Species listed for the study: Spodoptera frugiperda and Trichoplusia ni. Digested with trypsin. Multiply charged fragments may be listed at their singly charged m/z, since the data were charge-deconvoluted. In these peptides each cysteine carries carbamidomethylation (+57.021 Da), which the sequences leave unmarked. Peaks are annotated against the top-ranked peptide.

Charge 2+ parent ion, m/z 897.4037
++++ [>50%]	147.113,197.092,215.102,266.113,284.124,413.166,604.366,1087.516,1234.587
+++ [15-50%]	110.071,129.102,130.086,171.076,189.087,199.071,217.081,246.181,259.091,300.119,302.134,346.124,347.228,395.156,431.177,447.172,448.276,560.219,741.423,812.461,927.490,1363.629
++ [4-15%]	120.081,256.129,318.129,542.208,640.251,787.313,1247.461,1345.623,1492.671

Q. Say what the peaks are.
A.
y1 +K: 147.113
y2 +V: 246.181
y3 +T: 347.228
y4 +T: 448.276
y6 +GV: 604.366
y7 +H: 741.423
y8 +A: 812.461
y9 +D: 927.490
y10 +C: 1087.516
y11 +F: 1234.587
y12 +E: 1363.629
y13 +E: 1492.671
b2 +[Acetyl]-AT: 215.102
b3 +S: 302.134
b4 +E: 431.177
b5 +E: 560.219
b11: 1247.461
y1-H2O: 129.102
y1-NH3: 130.086
y12-H2O: 1345.623
b2-H2O: 197.092
b3-H2O: 284.124
b4-H2O: 413.166
b5-H2O: 542.208
TS-H2O internal: 171.076
TS internal: 189.087
SE-H2O internal: 199.071
SE internal: 217.081
EE internal: 259.091
TSE-H2O internal: 300.119
TSE internal: 318.129
SEE internal: 346.124
TSEE internal: 447.172
immonium H: 110.071
immonium F: 120.081

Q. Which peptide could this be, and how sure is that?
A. {"[Acetyl]-ATSEEFCDAHGVTTVK": "confident"}

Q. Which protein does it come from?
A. Uncharacterized protein LOC126912805 (LOC126912805, A0A9R0EBA3, Spodoptera frugiperda), residues 2 to 17; it is shared, with other genes numbering 5.

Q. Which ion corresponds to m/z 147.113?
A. The ion y1 accounts for m/z 147.113: the last residue (K), charge 1+.

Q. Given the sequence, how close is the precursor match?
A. The calculated m/z comes out at 897.4042, for an error of -0.5 ppm.